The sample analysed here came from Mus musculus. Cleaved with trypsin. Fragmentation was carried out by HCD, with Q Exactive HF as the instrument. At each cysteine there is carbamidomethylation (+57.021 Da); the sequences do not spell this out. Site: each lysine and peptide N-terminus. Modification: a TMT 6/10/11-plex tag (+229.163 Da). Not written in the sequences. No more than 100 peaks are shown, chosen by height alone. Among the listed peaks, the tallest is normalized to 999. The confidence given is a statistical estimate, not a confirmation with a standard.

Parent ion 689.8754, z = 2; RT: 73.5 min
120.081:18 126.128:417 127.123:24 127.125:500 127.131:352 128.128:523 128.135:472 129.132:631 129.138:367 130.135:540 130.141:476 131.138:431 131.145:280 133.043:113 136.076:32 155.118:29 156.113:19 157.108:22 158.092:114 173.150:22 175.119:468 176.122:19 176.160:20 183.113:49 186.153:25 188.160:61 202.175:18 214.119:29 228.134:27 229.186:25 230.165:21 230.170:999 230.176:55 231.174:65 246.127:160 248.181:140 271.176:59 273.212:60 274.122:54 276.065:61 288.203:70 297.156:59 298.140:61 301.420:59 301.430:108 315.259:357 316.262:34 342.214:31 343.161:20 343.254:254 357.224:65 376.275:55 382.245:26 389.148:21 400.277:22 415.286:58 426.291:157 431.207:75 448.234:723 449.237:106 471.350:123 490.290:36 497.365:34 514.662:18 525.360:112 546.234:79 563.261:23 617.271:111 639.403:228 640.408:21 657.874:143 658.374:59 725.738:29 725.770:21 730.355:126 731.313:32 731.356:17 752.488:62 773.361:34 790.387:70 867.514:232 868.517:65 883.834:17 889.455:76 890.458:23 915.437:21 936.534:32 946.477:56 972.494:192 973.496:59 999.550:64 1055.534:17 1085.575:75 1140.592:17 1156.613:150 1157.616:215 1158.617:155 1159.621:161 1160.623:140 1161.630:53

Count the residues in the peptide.
It contains 9 residues.

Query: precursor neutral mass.
Neutral mass = 2 × (m/z − 1.00728) = 1377.736 Da.

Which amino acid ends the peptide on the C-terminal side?
R (arginine).

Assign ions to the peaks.
intact tag at 230.170, y3 at 448.234, reporter at 129.132, reporter at 130.135, reporter at 128.128, reporter at 127.125, reporter at 130.141, reporter at 128.135, y1 at 175.119, reporter at 131.138, reporter at 126.128, reporter at 129.138, a1 at 315.259, reporter at 127.131, reporter at 131.145, b1 at 343.254, b6-CH4SO at 867.514, b4-CH4SO at 639.403, y8-CH4SO at 972.494, b2-CH4SO at 426.291, p-CH4SO++ at 657.874, y1-NH3 at 158.092, imm. C(cam) at 133.043, b3-CH4SO at 525.360, y3 isotope at 449.237, y4-NH3 at 546.234, y7 at 889.455, y3-NH3 at 431.207, y6 at 790.387, y2 at 288.203, b6-CH4SO isotope at 868.517, intact tag isotope at 231.174, b5-CH4SO at 752.488, p-CH4SO++ isotope at 658.374, y8-CH4SO isotope at 973.496, y2-NH3 at 271.176, b2 at 490.290, y6-NH3 at 773.361, a1 isotope at 316.262, reporter at 127.123, y4 at 563.261, y7 isotope at 890.458, y1-H2O at 157.108, int. LDC at 389.148, b4-CH4SO isotope at 640.408, int. NLD at 343.161, y1 isotope at 176.122

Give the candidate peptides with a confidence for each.
  LM(+15.99)VNLDCIR: 0.99

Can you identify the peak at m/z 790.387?
At m/z 790.387: y6, corresponding to the last 6 residues (NLDCIR), charge 1+.

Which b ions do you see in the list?
b1 and b2.

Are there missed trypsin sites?
Count: 0.